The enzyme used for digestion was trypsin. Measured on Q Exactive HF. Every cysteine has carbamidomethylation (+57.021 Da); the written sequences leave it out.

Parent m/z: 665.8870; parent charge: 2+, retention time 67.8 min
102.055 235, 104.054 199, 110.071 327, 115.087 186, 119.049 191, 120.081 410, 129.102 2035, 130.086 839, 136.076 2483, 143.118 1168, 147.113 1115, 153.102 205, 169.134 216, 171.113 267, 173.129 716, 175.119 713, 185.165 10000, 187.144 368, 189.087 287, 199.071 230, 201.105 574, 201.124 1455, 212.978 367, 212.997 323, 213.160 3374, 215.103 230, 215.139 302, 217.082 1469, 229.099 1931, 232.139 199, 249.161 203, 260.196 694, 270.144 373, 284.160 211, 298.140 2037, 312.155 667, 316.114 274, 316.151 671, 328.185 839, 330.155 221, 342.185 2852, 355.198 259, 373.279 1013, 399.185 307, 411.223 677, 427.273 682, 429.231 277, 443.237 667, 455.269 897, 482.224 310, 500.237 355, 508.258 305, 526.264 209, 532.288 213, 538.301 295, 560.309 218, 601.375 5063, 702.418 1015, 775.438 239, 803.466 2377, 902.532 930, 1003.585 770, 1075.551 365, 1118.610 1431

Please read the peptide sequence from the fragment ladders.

The precursor sits at m/z 665.8870 with charge 2+, so the neutral mass is 1329.759 Da.

y series, C-terminal end first, starting from the mass of water plus a proton (19.018):
y1 147.113: +128.095 = K
y2 260.196: +113.083 = L/I
y3 373.279: +113.083 = L/I
y5 601.375: +228.096 = a mass that would fit D + L/I, or E + V, or M + P, or N + N
y6 702.418: +101.043 = T
y7 803.466: +101.048 = T
y8 902.532: +99.066 = V
y9 1003.585: +101.053 = T
y10 1118.610: +115.025 = D
From the last y ion to the whole peptide (MH+): 212.16 = a mass that would fit L/I + V

b ions read from the N-terminal end; the starting point is a proton (1.007):
b2 213.160: +212.153 = a mass that would fit L/I + V
b3 328.185: +115.025 = D
b4 429.231: +101.046 = T

So far the sequence reads <gap 212.153>DTVTT<gap 228.096>LLK, with masses in place of the unread parts. Read L as L or I.

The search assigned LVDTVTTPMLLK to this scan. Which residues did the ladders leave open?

212.153: LV, 212.152 by calculation
228.096: PM, 228.093 by calculation
The whole peptide comes to 1329.758 Da, against 1329.759 measured.

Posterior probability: 99%
Assigned peaks: imm M = 104.054, y1-H2O+ = 129.102, y1-NH3+ = 130.086, y1+ = 147.113, TV-CO internal = 173.129, a2+ = 185.165, DT-CO internal = 189.087, DT-H2O internal = 199.071, PM-CO internal = 201.105, TV internal = 201.124, b2+ = 213.160, VD internal = 215.103, DT internal = 217.082, PM internal = 229.099, y2+ = 260.196, VDT-H2O internal = 298.140, VDT internal = 316.151, b3+ = 328.185, PML internal = 342.185, y3+ = 373.279, b4-H2O+ = 411.223, b4+ = 429.231, PMLL internal = 455.269, y5+ = 601.375, y6+ = 702.418, y7+ = 803.466, y8+ = 902.532, y9+ = 1003.585, y10+ = 1118.610